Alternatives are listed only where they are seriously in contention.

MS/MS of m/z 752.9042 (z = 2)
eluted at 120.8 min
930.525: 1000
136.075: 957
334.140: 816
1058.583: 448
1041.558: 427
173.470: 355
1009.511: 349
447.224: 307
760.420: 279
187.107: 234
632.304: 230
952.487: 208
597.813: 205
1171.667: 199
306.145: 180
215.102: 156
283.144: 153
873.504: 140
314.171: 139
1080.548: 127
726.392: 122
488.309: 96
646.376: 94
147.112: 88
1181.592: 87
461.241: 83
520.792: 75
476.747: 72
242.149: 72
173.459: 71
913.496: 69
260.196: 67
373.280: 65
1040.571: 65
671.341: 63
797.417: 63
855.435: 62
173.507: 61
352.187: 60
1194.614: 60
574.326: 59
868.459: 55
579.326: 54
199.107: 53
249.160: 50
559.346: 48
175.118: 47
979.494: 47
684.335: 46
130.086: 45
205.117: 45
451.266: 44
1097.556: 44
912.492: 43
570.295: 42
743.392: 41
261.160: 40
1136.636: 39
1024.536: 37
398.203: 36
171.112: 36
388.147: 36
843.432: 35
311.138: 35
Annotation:
147.112 y1
260.196 y2
373.280 y3
488.309 y4
559.346 y5
646.376 y6
760.420 y7
873.504 y8
930.525 y9
1058.583 y10
1171.667 y11
334.140 b3
447.224 b4
632.304 b6
130.086 y1-NH3
743.392 y7-NH3
913.496 y9-NH3
1040.571 y10-H2O
1041.558 y10-NH3
520.792 y10-H2O^2+
306.145 a3
171.112 internal GL
242.149 internal LQ
388.147 internal NSAD
136.075 imm(Y)
Putative peptide: [+27.9949]-AAYLQGLNSADLLK - 85%
PTMs: formylation on the N-terminus; Formula: C67H109N17O22; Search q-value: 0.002

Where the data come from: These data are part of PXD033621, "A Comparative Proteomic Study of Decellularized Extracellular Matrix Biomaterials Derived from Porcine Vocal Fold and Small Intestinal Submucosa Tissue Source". In terms of species, the sample is from Sus scrofa. Experimental condition: material: vocal fold; treatment: native (not decellularized). Peptides were produced with trypsin as the protease. Spectra were acquired on Orbitrap Fusion.